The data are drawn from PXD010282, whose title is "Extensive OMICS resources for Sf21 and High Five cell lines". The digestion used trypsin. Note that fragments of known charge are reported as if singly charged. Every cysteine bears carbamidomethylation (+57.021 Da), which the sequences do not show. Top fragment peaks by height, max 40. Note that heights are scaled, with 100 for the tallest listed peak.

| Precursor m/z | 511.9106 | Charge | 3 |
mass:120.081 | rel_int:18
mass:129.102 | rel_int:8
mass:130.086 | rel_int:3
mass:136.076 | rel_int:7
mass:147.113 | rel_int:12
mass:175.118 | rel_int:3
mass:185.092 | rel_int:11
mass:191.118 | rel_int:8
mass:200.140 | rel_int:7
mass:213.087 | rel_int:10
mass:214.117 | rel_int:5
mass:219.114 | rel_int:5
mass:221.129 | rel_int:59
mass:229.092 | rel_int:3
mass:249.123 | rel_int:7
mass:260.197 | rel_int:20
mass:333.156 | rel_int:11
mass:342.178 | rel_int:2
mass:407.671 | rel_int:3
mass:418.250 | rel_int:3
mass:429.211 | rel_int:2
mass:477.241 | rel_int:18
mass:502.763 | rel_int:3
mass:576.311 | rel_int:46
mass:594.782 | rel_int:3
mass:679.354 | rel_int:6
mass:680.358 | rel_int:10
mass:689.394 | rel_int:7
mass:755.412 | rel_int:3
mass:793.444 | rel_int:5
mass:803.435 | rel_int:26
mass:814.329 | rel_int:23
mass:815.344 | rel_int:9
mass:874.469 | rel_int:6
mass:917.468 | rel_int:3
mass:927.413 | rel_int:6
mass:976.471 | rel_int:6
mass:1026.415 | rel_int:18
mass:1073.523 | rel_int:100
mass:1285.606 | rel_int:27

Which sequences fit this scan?
TFPDPSNDREDIK
ID confidence: 0.99

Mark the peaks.
147.11 y1 | 260.20 y2 | 976.47 y8 | 1073.52 y9 | 594.78 y10^2 | 1285.61 y11 | 249.12 b2 | 129.10 y1-18 | 130.09 y1-17 | 221.13 a2 | 185.09 int PS | 213.09 int PD | 120.08 immonium F